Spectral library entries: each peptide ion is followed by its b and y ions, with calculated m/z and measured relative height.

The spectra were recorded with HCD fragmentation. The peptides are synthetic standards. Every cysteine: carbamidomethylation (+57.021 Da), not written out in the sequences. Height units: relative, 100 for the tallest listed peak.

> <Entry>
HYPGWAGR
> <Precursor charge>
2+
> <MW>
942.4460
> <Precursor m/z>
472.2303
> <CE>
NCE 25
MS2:
(175.119,0.7) y1
(232.140,0.1) y2
(301.130,55.0) b2
(303.178,0.4) y3
(322.169,1.9) y6^2
(403.701,3.4) y7^2
(455.204,0.1) b4
(489.257,0.5) y4
(546.278,1.8) y5
(641.283,0.1) b5
(643.331,100.0) y6
(712.320,0.1) b6
(769.342,0.1) b7
(806.394,9.6) y7
$$$$

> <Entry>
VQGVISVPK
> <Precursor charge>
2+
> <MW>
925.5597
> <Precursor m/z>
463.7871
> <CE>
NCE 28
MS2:
(147.113,2.7) y1
(228.134,39.6) b2
(244.166,49.7) y2
(272.179,1.1) y5^2
(285.156,10.9) b3
(321.713,0.2) y6^2
(343.234,4.5) y3
(384.224,3.2) b4
(414.253,9.6) y8^2
(430.266,15.6) y4
(497.308,0.5) b5
(543.350,17.2) y5
(584.340,1.6) b6
(642.419,5.4) y6
(683.409,0.7) b7
(699.440,100.0) y7
(827.499,12.4) y8
$$$$

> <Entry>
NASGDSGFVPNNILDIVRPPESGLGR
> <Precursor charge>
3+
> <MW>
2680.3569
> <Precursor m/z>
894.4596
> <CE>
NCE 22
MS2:
(175.119,0.2) y1
(186.087,9.4) b2
(273.119,2.4) b3
(330.141,0.9) b4
(406.717,0.5) y8^2
(445.168,5.9) b5
(484.767,2.6) y9^2
(489.278,0.3) y5
(532.200,4.3) b6
(534.301,0.9) y10^2
(589.221,2.1) b7
(590.844,2.0) y11^2
(648.357,1.3) y12^2
(704.899,2.0) y13^2
(736.290,6.8) b8
(761.441,0.8) y14^2
(812.426,1.4) y8
(835.358,17.8) b9
(875.484,1.6) y16^2
(924.010,100.0) y17^2
(932.411,0.3) b10
(935.476,0.8) b18^2
(973.545,25.9) y18^2
(1047.079,8.8) y19^2
(1067.596,0.2) y10
(1075.589,13.8) y20^2
(1119.105,11.1) y21^2
(1176.619,3.8) y22^2
(1205.130,10.7) y23^2
(1248.646,8.9) y24^2
(1273.581,0.3) b13
(1713.844,0.3) b17
$$$$

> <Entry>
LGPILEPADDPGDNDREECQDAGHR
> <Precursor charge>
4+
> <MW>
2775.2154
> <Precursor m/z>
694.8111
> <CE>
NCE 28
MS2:
(171.113,1.7) b2
(175.119,2.9) y1
(185.103,0.4) y3^2
(220.622,1.6) y4^2
(268.166,10.3) b3
(278.135,0.4) y5^2
(312.178,0.6) y2
(342.165,0.7) y6^2
(369.199,4.3) y3
(381.250,12.2) b4
(422.180,1.2) y7^2
(440.236,9.5) y4
(494.334,11.1) b5
(496.208,1.4) y12^3
(555.263,5.8) y5
(585.908,58.4) y15^3
(623.376,20.7) b6
(624.250,6.4) y16^3
(629.273,2.7) y10^2
(662.593,1.6) y17^3
(683.322,2.3) y6
(686.272,1.8) y18^3
(686.787,2.3) y11^2
(718.623,100.0) y19^3
(743.808,8.4) y12^2
(761.637,7.4) y20^3
(791.466,1.2) b8
(799.332,1.5) y21^3
(801.321,4.9) y13^2
(829.832,14.5) y14^2
(843.353,1.1) y7
(869.377,2.8) y23^3
(878.359,56.9) y15^2
(888.384,0.7) y24^3
(906.493,0.9) b9
(935.872,6.7) y16^2
(993.386,8.1) y17^2
(1021.520,5.5) b10
(1028.904,4.1) y18^2
(1077.431,9.1) y19^2
(1141.952,1.3) y20^2
(1198.494,0.7) y21^2
$$$$

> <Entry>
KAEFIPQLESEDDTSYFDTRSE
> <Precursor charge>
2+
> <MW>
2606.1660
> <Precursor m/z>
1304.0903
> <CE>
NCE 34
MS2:
(200.139,13.1) b2
(235.092,1.5) y2
(329.182,18.8) b3
(391.194,5.9) y3
(476.250,24.9) b4
(492.241,100.0) y4
(589.334,22.9) b5
(607.268,5.8) y5
(754.337,3.8) y6
(814.446,1.4) b7
(897.371,0.6) y15^2
(917.400,2.8) y7
(927.530,0.8) b8
(1004.432,3.7) y8
(1105.480,16.4) y9
(1220.507,6.2) y10
$$$$

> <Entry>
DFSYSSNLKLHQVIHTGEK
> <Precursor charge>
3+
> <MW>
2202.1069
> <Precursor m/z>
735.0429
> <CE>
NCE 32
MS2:
(147.113,10.4) y1
(263.103,59.8) b2
(333.177,16.1) y3
(350.135,25.7) b3
(434.225,29.2) y4
(524.780,5.1) y9^2
(571.283,29.3) y5
(581.322,3.0) y10^2
(645.370,8.9) y11^2
(684.367,17.1) y6
(701.912,9.0) y12^2
(758.933,10.2) y13^2
(783.436,21.4) y7
(802.449,35.2) y14^2
(845.965,100.0) y15^2
(911.495,18.2) y8
(927.497,56.3) y16^2
(971.013,82.9) y17^2
(1048.553,35.2) y9
(1161.637,25.8) y10
(1289.732,11.0) y11
$$$$

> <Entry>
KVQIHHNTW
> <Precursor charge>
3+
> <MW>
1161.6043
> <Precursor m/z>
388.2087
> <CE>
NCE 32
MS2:
(205.097,100.0) y1
(228.171,11.0) b2
(306.145,21.6) y2
(356.229,13.4) b3
(372.219,40.5) b6^2
(429.241,42.7) b7^2
(469.313,9.5) b4
(479.764,7.5) b8^2
(606.372,97.2) b5
(743.431,9.1) b6
$$$$

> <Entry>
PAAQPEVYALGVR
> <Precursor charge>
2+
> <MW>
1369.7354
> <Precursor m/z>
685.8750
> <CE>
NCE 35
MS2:
(169.097,41.3) b2
(175.119,9.9) y1
(240.134,42.7) b3
(274.187,0.8) y2
(331.209,4.1) y3
(368.193,22.6) b4
(444.293,3.5) y4
(465.246,0.9) b5
(502.282,6.8) y9^2
(515.330,5.6) y5
(594.288,1.2) b6
(678.393,12.9) y6
(777.462,10.5) y7
(906.504,6.8) y8
(1003.557,100.0) y9
(1131.616,7.4) y10
(1202.653,12.3) y11
(1273.690,6.8) y12
$$$$

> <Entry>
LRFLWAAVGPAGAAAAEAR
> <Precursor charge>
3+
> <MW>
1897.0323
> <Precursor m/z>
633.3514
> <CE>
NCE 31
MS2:
(175.119,9.2) y1
(246.156,20.5) y2
(270.192,2.2) b2
(358.716,1.8) b5^2
(375.199,6.7) y3
(394.234,9.4) b6^2
(417.261,2.3) b3
(429.753,19.9) b7^2
(442.733,79.8) y10^2
(446.236,23.2) y4
(471.244,32.9) y11^2
(479.287,2.6) b8^2
(507.798,8.4) b9^2
(517.273,43.6) y5
(520.778,3.3) y12^2
(530.345,3.8) b4
(556.324,4.5) b10^2
(588.310,61.8) y6
(591.843,2.0) b11^2
(620.353,5.0) b12^2
(655.872,2.4) b13^2
(659.347,28.4) y7
(716.369,100.0) y8
(787.406,42.9) y9
(858.498,73.2) b7
(884.458,60.8) y10
(941.480,53.8) y11
(957.567,45.0) b8
(1014.588,57.1) b9
(1040.548,5.0) y12
(1182.678,2.2) b11
$$$$

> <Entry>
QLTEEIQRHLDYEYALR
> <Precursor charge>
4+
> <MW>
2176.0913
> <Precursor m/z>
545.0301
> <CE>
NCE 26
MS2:
(175.119,12.9) y1
(180.124,2.6) y3^2
(242.150,22.0) b2
(261.655,20.2) y4^2
(288.203,29.7) y2
(326.177,7.1) y5^2
(359.240,64.4) y3
(407.708,7.0) y6^2
(488.585,2.3) y11^3
(522.303,100.0) y4
(526.279,12.6) y12^3
(569.293,12.3) y13^3
(601.283,3.7) b5
(612.308,21.3) y14^3
(645.990,93.7) y15^3
(651.346,24.9) y5
(668.334,3.0) b16^3
(668.344,3.0) y10^2
(682.352,7.8) b11^2
(683.685,17.1) y16^3
(732.373,11.7) y11^2
(814.409,23.4) y6
(828.405,6.9) b13^2
(853.436,9.4) y13^2
(929.436,16.6) y7
$$$$

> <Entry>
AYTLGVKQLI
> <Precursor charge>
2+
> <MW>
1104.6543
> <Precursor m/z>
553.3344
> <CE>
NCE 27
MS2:
(132.102,41.4) y1
(235.108,63.8) b2
(245.186,18.9) y2
(336.155,54.6) b3
(373.245,5.2) y3
(385.760,4.7) y7^2
(436.284,5.2) y8^2
(449.239,4.0) b4
(487.787,2.8) b9^2
(501.340,42.5) y4
(506.261,8.7) b5
(600.408,12.7) y5
(605.329,11.2) b6
(657.429,100.0) y6
(733.424,14.6) b7
(770.513,44.2) y7
(861.483,63.2) b8
(871.561,70.7) y8
(974.567,39.1) b9
$$$$

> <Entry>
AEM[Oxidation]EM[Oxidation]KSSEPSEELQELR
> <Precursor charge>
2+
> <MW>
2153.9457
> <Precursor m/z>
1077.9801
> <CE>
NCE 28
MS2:
(175.119,14.1) y1
(288.203,14.3) y2
(477.165,7.2) b4
(545.304,9.5) y4
(624.200,10.4) b5
(752.295,9.5) b6
(787.431,13.3) y6
(839.327,10.3) b7
(839.901,34.4) y14^2
(977.940,36.4) y16^2
(1055.402,50.1) b9
(1100.558,100.0) y9
(1229.601,12.8) y10
(1316.633,39.2) y11
(1403.665,30.1) y12
$$$$

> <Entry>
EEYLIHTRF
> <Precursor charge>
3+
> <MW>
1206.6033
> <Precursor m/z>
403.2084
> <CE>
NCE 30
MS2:
(166.086,0.8) y1
(259.092,2.0) b2
(280.651,82.6) y4^2
(322.187,5.0) y2
(337.193,36.6) y5^2
(393.735,25.0) y6^2
(422.156,0.6) b3
(423.235,45.0) y3
(475.266,12.7) y7^2
(521.769,1.8) b8^2
(539.788,0.7) y8^2
(560.294,100.0) y4
(673.378,48.2) y5
(786.462,9.7) y6
(949.525,0.4) y7
$$$$

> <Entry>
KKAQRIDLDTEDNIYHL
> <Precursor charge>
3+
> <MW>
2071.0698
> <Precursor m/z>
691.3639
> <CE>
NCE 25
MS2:
(129.102,75.9) b2^2
(257.197,14.9) b2
(269.161,83.3) y2
(420.756,36.1) b7^2
(432.224,21.7) y3
(477.298,10.6) b8^2
(534.812,39.8) b9^2
(560.251,6.8) y9^2
(585.336,9.3) b10^2
(649.857,16.0) b11^2
(659.351,14.0) y5
(707.370,27.8) b12^2
(764.392,36.5) b13^2
(774.378,8.3) y6
(820.934,67.8) b14^2
(902.465,100.0) b15^2
(908.447,91.1) y15^2
(972.495,73.4) y16^2
(1004.468,18.3) y8
$$$$